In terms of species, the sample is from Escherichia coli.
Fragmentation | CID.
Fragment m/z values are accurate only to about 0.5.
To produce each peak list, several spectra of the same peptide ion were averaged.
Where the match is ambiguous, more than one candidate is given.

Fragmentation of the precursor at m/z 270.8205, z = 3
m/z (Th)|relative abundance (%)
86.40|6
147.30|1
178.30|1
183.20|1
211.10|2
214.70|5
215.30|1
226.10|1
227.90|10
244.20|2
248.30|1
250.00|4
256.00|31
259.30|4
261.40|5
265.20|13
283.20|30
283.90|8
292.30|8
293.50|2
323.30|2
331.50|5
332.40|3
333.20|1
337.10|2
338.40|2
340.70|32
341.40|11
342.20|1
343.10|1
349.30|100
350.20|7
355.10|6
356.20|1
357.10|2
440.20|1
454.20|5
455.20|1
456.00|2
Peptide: LNEVAHK - 99%
Molecular formula: C35H59N11O11
Matched intensity: 54%
Bonds covered: 5 of 6
Protein: Phosphodiesterase YfcE (yfcE, P67095)
Protein positions: 60-66
Order not shown by the fragments: H6-K7
Ion assignments: 227.90: b2 | 283.20: y5-H2O++ | 283.90: y2 | 292.30: y5++ | 349.30: y6++ | 355.10: y3 | 356.20: y3 13C | 357.10: b3 | 454.20: y4 | 455.20: y4 13C